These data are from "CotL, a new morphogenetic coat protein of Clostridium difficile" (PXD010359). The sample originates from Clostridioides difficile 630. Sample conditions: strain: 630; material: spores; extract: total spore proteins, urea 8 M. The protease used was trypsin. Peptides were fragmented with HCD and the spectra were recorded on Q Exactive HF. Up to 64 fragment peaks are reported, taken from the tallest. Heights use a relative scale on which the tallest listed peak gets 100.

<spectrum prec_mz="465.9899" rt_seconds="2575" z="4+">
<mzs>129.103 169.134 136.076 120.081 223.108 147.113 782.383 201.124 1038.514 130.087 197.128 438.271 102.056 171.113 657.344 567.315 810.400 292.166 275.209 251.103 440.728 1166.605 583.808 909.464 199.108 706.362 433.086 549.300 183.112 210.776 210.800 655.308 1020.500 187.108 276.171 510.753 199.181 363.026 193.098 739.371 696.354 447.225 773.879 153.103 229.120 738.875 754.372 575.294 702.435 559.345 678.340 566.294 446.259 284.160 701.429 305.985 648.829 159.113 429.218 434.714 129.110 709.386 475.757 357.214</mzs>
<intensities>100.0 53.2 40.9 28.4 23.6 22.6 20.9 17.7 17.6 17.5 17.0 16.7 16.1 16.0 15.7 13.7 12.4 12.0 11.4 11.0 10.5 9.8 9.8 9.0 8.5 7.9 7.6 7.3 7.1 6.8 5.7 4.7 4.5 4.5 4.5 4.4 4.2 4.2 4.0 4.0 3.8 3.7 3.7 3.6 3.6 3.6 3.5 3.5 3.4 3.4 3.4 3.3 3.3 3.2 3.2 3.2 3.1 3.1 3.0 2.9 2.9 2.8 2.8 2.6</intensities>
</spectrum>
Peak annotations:
y(1) +K: 147.113
y(2) +K: 275.209
y(3) +Y: 438.271
y(4) +E: 567.315
y(4)^2: 284.160
y(5) +E: 696.354
y(6) +N: 810.400
y(7) +V: 909.464
y(8) +E: 1038.514
y(9) +K: 1166.605
y(9)^2: 583.808
y(10)^2 +F: 657.344
y(11)^2 +Y: 738.875
y(12)^2 +S: 782.383
y(14)^4 +PV: 440.728
b(2) +TP: 199.108
y(1)-H2O: 129.103
y(1)-NH3: 130.087
y(4)-H2O: 549.300
y(5)-H2O: 678.340
y(8)-H2O: 1020.500
y(8)-H2O^2: 510.753
y(9)-NH3^2: 575.294
y(10)-NH3^2: 648.829
y(12)-NH3^2: 773.879
a(2): 171.113
internal VS-CO: 159.113
internal PV-CO: 169.134
internal VS: 187.108
internal PV: 197.128
internal EV-CO: 201.124
internal SY-CO: 223.108
internal EV: 229.120
internal SY: 251.103
internal FK: 276.171
internal YK: 292.166
internal KEV: 357.214
internal PVSY: 447.225
E immonium: 102.056
F immonium: 120.081
Y immonium: 136.076
y(11)^2 iso1: 739.371
Plausible peptides: {"TPVSYFKEVNEEYKK": "99%"}
Mods: none | Monoisotopic mass: 1859.9305 Da | Precursor mass error: -0.0 ppm | Intensity explained: 86% | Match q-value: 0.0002 | Species: Clostridioides difficile | Neutral mass: 1859.930 Da | Stretches of unproven order: none